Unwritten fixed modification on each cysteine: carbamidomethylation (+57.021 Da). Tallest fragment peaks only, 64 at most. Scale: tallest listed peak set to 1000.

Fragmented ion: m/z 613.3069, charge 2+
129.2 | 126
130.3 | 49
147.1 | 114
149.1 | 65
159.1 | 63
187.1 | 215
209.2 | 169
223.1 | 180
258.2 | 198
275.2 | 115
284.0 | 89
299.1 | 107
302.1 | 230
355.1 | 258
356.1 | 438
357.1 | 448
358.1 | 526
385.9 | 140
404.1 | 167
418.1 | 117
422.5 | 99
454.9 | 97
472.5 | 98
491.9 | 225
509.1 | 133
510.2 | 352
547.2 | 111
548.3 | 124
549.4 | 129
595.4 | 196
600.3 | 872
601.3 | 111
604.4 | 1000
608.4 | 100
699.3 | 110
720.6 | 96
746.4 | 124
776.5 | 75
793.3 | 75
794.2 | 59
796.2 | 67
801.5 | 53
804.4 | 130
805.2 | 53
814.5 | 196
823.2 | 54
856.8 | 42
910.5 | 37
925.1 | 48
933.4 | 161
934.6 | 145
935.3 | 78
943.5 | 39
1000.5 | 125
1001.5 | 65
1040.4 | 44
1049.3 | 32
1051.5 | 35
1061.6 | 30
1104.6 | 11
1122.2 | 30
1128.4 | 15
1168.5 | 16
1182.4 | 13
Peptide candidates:
* QPGEDVPVEQK 0.99
Molecular formula: C52H84N14O20 | Calculated mass: 1224.5986 Da | Mass error: +0.5 ppm | Explained intensity: 50% | Bond coverage: 9 of 10 | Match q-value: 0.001 | Protein's organism: Danio rerio
Ion assignments:
  147.1 y1
  209.2 b2-17
  258.2 y2-17
  275.2 y2
  404.1 y3
  472.5 y8^2
  491.9 y9-18^2
  509.1 b5-18
  510.2 b5-17
  549.4 y10^2
  600.3 y5
  601.3 y5 isotope
  604.4 p-18^2
  608.4 b6-18
  699.3 y6
  796.2 y7-18
  804.4 b8-18
  814.5 y7
  933.4 b9-18
  943.5 y8
  1000.5 y9
  1001.5 y9 isotope
  1051.5 a10
  1061.6 b10-18

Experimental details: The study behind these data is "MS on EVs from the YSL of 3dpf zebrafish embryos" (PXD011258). The biological material was derived from Danio rerio. Sample conditions: material: extracellular vesicles. The proteins underwent trypsin digestion. Tandem mass spectra were obtained on LTQ Orbitrap by means of HCD fragmentation. Fragment m/z values are accurate only to about 0.5.